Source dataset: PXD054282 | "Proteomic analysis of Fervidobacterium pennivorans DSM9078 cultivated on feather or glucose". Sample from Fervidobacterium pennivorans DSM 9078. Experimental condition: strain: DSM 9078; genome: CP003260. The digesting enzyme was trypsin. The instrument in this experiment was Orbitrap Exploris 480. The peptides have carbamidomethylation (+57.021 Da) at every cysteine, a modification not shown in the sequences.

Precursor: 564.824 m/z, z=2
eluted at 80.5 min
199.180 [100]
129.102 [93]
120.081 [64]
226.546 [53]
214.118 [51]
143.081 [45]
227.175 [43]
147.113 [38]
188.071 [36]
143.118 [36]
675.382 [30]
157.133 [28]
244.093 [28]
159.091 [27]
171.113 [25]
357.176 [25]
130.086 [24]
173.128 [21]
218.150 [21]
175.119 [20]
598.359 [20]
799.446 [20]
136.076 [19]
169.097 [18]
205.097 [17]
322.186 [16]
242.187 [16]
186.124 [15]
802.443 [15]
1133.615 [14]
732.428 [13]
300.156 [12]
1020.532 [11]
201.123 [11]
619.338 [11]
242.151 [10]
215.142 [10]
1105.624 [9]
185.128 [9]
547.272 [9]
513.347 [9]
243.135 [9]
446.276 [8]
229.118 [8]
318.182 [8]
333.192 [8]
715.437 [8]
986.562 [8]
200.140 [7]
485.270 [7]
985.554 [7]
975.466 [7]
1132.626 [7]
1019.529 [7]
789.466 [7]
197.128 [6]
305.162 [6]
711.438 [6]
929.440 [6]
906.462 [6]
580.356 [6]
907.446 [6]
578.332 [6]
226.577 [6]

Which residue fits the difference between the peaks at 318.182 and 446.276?
A residue mass of 128.095, that of lysine (K), matches the observed gap of 128.094.

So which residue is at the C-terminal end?
Tryptophan, W.

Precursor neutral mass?
1127.633 Da; that is (m/z − 1.00728) times 2.

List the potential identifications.
#1 AAAIDQLKIW, secure

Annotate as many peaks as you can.
205.097 y1; 318.182 y2; 446.276 y3; 802.443 y6; 986.562 y8; 143.081 b2; 214.118 b3; 485.270 y8-NH3 2+; 186.124 a3; 159.091 imm(W)

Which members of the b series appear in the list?
b2 and b3.

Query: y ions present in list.
y1, y2, y3, y6 and y8.